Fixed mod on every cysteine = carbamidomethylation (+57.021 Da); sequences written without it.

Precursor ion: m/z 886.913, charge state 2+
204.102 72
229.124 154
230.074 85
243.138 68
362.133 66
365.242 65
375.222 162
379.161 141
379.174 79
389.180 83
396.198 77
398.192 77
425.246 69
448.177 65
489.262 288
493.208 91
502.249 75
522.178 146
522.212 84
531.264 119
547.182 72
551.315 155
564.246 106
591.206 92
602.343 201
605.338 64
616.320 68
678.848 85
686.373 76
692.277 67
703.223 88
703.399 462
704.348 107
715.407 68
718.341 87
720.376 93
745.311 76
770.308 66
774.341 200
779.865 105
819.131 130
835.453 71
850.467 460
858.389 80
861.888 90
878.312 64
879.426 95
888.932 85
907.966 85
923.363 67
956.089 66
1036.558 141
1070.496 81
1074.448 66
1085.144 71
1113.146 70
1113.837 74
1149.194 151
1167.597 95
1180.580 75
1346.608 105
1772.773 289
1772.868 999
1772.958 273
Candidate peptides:
  SQYNDEWFTLNDIK (99%)
Modified residues: none
Explained intensity: 29%
Bond coverage: 8 of 13
Ions assigned: 375.22 -> y3, 489.26 -> y4, 602.34 -> y5, 703.40 -> y6, 850.47 -> y7, 1036.56 -> y8, 379.16 -> b3, 493.21 -> b4, 923.36 -> b7, 686.37 -> y6-NH3, 362.13 -> b3-NH3, 591.21 -> b5-NH3, 564.25 -> internal-EWFT

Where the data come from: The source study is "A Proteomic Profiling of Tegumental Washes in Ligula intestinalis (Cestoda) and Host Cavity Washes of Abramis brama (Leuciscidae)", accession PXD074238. Sample details: extract: PBS wash with protease inhibitors. Proteins were cut into peptides with trypsin. Run on timsTOF Pro.